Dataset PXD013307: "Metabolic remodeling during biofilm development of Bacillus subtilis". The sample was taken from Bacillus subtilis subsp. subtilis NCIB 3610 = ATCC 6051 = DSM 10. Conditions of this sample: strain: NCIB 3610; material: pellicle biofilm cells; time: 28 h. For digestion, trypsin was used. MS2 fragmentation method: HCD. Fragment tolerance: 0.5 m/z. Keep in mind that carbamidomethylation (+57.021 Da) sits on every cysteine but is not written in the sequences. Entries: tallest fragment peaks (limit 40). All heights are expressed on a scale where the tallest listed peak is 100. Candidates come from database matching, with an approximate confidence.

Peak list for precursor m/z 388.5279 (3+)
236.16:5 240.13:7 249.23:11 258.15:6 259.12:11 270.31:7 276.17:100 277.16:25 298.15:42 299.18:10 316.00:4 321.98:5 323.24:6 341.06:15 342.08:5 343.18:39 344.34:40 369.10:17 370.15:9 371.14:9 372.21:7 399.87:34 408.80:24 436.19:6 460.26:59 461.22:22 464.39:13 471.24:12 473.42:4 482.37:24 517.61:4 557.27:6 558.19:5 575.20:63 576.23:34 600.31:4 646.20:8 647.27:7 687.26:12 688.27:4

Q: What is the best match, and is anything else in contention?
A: EAFESEKPAR [0.99]

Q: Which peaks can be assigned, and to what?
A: 343.18 -> y3, 471.24 -> y4, 236.16 -> y4++, 600.31 -> y5, 687.26 -> y6, 344.34 -> y6++, 408.80 -> y7++, 482.37 -> y8++, 688.27 -> y6 M+1